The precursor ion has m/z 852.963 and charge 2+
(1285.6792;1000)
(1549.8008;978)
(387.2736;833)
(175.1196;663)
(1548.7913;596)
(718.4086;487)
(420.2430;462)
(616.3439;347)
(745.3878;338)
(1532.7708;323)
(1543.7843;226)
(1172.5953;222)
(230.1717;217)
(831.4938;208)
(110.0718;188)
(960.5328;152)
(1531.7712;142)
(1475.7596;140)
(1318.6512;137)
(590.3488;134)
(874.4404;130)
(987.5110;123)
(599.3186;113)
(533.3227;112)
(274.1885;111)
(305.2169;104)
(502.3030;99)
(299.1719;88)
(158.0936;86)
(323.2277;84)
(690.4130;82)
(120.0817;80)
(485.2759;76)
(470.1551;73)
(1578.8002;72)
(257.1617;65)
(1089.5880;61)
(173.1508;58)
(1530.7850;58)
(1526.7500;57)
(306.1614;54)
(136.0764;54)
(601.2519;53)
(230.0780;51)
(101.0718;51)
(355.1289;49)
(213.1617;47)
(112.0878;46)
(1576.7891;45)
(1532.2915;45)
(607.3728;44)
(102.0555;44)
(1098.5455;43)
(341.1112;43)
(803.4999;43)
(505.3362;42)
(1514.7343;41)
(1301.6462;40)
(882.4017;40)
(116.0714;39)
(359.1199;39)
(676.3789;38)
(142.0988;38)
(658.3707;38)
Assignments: {"y1 +R": 175.1196, "y2 +V": 274.1885, "y3 +L": 387.2736, "y4 +D": 502.3030, "y5 +N": 616.3439, "y6 +E": 745.3878, "y8 +IE": 987.5110, "y10 +GQ": 1172.5953, "y11 +L": 1285.6792, "b1 +(tmtpro)-D": 420.2430, "b2 +L": 533.3227, "b3 +G": 590.3488, "b4 +Q": 718.4086, "b5 +I": 831.4938, "b6 +E": 960.5328, "b7 +E": 1089.5880, "b9 +ND": 1318.6512, "y1-NH3": 158.0936, "y2-NH3": 257.1617, "y4-NH3": 485.2759, "y5-NH3": 599.3186, "y9-NH3": 1098.5455, "a2": 505.3362, "a4": 690.4130, "a5": 803.4999, "internal LV": 213.1617, "internal ND": 230.0780, "internal LGQ": 299.1719, "internal END-H2O": 341.1112, "internal END": 359.1199, "immonium Q": 101.0718, "immonium E": 102.0555, "immonium R-NH3": 112.0878, "tag ion": 305.2169}
Best hit: (tmtpro)-DLGQIEENDLVR
Probability: 99%
Calculated mass: 1703.9015 Da; Backbone bonds with an ion: 11 of 11; Protein's organism: Mus musculus; Order taken from the database: none

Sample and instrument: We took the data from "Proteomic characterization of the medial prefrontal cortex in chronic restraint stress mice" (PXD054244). The sample under study is from Mus musculus. Experimental condition: material: medial prefrontal cortex. The proteins were cleaved with trypsin. Instrument of acquisition: Orbitrap Fusion Lumos.